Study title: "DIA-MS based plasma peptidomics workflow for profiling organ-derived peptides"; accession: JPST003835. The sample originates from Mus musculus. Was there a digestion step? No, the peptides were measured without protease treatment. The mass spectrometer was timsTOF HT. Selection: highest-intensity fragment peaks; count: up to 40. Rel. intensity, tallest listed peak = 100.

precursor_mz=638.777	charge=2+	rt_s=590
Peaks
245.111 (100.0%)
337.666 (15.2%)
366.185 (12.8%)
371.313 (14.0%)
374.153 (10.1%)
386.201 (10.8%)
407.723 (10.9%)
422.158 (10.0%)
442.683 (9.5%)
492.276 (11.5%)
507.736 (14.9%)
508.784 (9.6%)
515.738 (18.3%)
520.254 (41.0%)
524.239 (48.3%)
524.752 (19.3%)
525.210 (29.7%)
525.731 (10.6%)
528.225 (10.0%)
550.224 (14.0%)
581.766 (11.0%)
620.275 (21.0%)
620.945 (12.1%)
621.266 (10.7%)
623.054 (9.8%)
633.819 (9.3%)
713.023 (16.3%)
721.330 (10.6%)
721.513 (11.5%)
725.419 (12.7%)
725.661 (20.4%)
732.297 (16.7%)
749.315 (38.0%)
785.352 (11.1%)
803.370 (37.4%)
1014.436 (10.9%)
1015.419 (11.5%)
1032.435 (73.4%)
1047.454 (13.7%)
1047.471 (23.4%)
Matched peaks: 245.111 -> y2 +PE, 374.153 -> y3 +E, 528.225 -> y5 +PG, 1047.471 -> y10, 524.239 -> y10^2+, 620.275 -> b6, 749.315 -> b7 +E, 1032.435 -> b10 +PGE, 732.297 -> b7-NH3, 1014.436 -> b10-H2O, 1015.419 -> b10-NH3
Candidate: DNPGVHEPGEPE
Estimated confidence: 0.90
Calculated monoisotopic mass: 1275.5368 Da; Explained intensity: 45%; Cleavages seen: 5 of 11; Order taken from the database: D1-N2, P3-H6, P8-G9, P11-E12